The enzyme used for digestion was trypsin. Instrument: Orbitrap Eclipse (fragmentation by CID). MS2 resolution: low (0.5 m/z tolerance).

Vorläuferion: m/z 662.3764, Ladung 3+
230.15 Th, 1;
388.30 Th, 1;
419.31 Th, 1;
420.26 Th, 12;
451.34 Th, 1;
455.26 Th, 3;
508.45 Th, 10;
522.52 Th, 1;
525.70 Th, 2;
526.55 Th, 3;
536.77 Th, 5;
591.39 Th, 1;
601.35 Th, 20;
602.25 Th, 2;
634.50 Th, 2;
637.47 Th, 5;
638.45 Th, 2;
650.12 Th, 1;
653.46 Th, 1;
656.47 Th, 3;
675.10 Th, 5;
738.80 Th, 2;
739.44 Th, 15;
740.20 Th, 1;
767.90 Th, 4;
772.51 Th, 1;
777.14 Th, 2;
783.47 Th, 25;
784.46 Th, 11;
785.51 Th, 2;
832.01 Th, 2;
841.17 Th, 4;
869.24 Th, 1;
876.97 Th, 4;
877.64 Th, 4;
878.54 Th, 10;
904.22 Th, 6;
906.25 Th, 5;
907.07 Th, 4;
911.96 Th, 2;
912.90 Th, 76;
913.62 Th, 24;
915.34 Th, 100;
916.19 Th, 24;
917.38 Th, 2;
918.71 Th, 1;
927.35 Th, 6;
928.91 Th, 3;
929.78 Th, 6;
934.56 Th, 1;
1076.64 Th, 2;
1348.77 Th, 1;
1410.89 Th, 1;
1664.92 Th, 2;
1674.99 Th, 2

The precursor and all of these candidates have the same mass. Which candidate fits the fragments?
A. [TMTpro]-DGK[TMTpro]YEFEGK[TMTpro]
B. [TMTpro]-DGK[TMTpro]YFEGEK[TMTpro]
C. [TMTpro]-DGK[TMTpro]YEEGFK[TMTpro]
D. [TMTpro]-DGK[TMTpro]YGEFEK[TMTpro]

Answer: A, [TMTpro]-DGK[TMTpro]YEFEGK[TMTpro]. Series b and y, matched ions: 15 for A, 11 for B, 10 for C and 8 for D.

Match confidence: 0.99
Peak assignments: y2 at 508.45 | y3 at 637.47 | y5 at 913.62 | y6 at 1076.64 | y8(2+) at 783.47 | b1 at 420.26 | b3(2+) at 455.26 | b4(2+) at 536.77 | b5(2+) at 601.35 | b6 at 1348.77 | b6(2+) at 675.10 | b7(2+) at 739.44 | b8(2+) at 767.90 | p-18(3+) at 656.47 | y3 13C at 638.45